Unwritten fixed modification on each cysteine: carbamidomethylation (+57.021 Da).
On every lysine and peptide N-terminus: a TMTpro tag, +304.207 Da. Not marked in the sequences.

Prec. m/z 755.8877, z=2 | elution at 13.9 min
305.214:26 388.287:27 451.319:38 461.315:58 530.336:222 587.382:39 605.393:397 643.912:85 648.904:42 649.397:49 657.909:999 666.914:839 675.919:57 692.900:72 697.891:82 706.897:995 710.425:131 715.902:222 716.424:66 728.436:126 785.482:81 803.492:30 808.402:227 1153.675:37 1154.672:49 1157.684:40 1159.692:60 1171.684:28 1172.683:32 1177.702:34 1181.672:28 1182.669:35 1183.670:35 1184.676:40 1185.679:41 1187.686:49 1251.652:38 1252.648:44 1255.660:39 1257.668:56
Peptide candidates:
#1 RS[Phospho]PT[Phospho]PGK, probability 99%
Modified residues: phosphorylation on S2 and phosphorylation on T4
Elemental formula: C47[13C]14H107N13[15N]4O22P2
Calculated monoisotopic mass: 1509.7603 Da
Mass error: +0.4 ppm
Intensity explained: 37%
Backbone bonds with an ion: 3 of 6
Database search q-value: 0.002
Source protein: Microtubule-associated protein 1A (MAP1A, P78559)
Residues the ladder does not order: S2-T4, P5-G6
Peak annotations: tag ion (305.214); y1 (451.319); b1 (461.315); b2-H3PO4 (530.336); y3-H2O (587.382); y3 (605.393); parent-H3PO4++ (706.897); y5-H3PO4 (785.482); b4-H3PO4 (808.402)

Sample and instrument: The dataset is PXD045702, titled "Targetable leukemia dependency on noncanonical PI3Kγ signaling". The sample was prepared from Homo sapiens. Conditions of this sample: extract: phosphopeptide enrichment (Fe-NTA). Protease used: trypsin. These are HCD spectra acquired on Orbitrap Fusion Lumos.